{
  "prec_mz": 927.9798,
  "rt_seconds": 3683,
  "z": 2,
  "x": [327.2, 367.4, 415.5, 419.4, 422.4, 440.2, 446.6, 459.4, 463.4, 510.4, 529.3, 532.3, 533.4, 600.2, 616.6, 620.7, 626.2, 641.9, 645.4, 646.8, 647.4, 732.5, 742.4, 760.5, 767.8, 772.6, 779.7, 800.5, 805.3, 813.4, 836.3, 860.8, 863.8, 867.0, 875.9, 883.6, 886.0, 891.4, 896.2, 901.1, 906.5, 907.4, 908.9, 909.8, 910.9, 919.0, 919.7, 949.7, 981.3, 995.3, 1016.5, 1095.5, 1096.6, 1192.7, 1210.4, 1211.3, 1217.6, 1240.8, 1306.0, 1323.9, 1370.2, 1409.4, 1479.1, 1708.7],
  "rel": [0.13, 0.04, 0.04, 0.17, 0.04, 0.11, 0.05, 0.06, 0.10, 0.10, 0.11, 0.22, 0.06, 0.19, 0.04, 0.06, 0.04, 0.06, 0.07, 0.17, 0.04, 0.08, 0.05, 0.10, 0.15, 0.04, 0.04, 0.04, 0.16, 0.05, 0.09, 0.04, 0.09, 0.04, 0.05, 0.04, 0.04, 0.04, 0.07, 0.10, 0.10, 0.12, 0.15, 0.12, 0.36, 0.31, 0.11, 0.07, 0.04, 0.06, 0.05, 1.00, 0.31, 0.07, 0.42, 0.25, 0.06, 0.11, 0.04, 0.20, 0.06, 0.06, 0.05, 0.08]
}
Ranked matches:
1) ALLYAIN[Deamidated]GGVDEKFTDK | confident
Modifications: deamidation on N7
Calculated mass: 1853.9411 Da
Precursor error: +2.1 ppm
Bond coverage: 8 of 16
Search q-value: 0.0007
Observed mass: 1853.945 Da
Order not shown by the fragments: A1-L2, Y4-A5, G8-E12, F14-D16
Ions assigned: 1095.5: y10; 1210.4: y11; 1096.6: y10 13C; 919.0: precursor-H2O++; 1211.3: y11 13C; 532.3: b5; 1323.9: y12; 760.5: b7; 510.4: y4; 836.3: y15++; 732.5: a7; 1708.7: b16; 1192.7: y11-H2O; 645.4: b6; 533.4: b5 13C; 1217.6: b12; 742.4: b7-H2O; 779.7: y14++; 800.5: b8-NH3; 883.6: y16-H2O++

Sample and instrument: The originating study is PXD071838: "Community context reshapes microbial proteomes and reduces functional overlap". Protein cleavage by trypsin. Fragmented using CID. Low-resolution MS/MS; allow 0.5 m/z on fragment masses.